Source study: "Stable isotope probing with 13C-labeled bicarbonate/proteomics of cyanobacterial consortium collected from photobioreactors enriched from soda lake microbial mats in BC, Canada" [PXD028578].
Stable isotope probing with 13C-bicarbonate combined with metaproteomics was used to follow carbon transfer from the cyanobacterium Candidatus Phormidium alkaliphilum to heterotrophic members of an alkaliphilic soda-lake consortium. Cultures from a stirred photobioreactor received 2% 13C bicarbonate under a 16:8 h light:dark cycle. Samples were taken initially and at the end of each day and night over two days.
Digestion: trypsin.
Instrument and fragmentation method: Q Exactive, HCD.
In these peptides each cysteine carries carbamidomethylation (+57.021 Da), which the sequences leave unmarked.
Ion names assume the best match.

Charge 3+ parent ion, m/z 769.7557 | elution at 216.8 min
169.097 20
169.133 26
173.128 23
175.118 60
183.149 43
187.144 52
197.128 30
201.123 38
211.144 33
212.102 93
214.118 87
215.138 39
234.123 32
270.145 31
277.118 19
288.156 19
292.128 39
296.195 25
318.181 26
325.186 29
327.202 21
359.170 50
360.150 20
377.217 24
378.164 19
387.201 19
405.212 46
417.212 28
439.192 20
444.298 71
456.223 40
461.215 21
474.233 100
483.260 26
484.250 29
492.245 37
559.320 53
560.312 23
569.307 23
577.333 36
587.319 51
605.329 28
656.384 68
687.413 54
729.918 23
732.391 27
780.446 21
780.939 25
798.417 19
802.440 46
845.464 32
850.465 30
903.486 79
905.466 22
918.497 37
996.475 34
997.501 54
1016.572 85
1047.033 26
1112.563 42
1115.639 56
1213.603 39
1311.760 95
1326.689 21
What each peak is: 175.118 (y1 +R); 559.320 (y5); 687.413 (y6 +K); 802.440 (y7 +D); 903.486 (y8 +T); 1016.572 (y9 +L); 1115.639 (y10 +V); 1311.760 (y12 +PV); 656.384 (y12^2); 729.918 (y13^2 +F); 780.446 (y14^2 +T); 918.497 (y16^2 +FE); 211.144 (b2 +LP); 325.186 (b3 +N); 996.475 (b8); 183.149 (a2); 296.195 (int. PVV); 359.170 (int. PNF); 378.164 (int. FET)
Leading candidate: LPNFFETFPVVLTDKDGIVR - 90%
Modified residues: none; Elemental formula: C109H167N25O30; Precursor mass error: +6.1 ppm; Cleavages seen: 13 of 19; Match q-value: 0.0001